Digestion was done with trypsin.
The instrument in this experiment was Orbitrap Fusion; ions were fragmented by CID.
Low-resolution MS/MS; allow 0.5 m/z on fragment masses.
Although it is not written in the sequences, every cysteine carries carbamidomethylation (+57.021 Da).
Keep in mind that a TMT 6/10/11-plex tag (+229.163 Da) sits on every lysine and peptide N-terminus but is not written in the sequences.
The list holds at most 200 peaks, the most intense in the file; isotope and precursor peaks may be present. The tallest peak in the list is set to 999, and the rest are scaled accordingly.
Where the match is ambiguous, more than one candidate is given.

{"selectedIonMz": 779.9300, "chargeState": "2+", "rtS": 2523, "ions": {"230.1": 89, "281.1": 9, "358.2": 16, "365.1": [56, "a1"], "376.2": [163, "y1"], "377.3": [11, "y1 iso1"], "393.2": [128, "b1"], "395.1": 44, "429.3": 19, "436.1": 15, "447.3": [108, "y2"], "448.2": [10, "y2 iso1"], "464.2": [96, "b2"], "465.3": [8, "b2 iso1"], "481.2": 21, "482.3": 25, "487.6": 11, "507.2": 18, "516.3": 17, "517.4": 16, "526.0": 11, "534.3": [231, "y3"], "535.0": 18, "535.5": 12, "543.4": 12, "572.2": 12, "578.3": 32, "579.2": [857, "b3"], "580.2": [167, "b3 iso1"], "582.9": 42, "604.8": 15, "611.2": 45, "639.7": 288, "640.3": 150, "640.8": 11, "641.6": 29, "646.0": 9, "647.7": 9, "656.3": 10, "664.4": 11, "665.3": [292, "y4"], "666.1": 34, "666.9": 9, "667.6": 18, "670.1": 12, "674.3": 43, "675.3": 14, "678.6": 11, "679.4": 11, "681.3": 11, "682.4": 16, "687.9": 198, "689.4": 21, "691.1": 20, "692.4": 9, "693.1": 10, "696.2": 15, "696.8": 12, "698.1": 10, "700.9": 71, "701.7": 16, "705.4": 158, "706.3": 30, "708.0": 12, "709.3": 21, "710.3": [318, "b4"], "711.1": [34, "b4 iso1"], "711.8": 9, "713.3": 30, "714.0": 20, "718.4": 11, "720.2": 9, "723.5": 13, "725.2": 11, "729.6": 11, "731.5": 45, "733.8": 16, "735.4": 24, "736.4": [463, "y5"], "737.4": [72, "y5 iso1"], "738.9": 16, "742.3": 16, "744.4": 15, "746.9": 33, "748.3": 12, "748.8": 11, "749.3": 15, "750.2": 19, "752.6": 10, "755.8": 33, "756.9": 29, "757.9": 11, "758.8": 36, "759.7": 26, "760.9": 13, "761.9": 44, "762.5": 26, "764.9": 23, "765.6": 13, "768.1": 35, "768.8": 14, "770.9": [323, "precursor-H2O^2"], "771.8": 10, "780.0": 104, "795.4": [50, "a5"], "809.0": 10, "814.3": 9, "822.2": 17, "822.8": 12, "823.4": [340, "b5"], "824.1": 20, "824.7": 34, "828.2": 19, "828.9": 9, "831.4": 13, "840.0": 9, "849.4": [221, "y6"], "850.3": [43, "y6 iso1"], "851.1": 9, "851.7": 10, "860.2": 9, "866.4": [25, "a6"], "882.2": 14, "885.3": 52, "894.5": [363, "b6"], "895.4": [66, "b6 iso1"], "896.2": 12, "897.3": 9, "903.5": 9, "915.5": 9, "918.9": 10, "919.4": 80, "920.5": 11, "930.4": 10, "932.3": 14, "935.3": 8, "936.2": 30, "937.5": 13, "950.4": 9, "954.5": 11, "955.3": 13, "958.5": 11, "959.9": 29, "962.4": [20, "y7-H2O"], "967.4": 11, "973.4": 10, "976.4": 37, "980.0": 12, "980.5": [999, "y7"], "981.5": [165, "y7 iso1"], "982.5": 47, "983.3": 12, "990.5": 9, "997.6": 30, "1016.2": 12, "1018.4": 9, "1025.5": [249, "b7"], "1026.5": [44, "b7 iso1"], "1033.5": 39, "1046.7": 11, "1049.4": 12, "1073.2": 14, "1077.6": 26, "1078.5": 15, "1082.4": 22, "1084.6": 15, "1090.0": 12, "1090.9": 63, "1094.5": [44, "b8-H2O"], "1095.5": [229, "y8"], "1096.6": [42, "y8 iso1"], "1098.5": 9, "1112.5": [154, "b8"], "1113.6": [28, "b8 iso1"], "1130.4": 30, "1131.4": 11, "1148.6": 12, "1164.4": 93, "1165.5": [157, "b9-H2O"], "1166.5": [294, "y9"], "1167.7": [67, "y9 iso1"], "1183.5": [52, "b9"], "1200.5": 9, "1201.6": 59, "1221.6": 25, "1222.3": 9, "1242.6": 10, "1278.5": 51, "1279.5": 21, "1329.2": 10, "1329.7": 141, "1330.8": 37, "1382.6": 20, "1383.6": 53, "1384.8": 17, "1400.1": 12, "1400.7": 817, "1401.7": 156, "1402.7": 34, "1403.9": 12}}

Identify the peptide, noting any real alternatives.
YADMLAMSAK (prob. 99%)

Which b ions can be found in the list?
b1, b2, b3, b4, b5, b6, b7, b8 and b9.

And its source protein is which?
Tryptophanase (tnaA, Q8XB34), residues 260 to 269.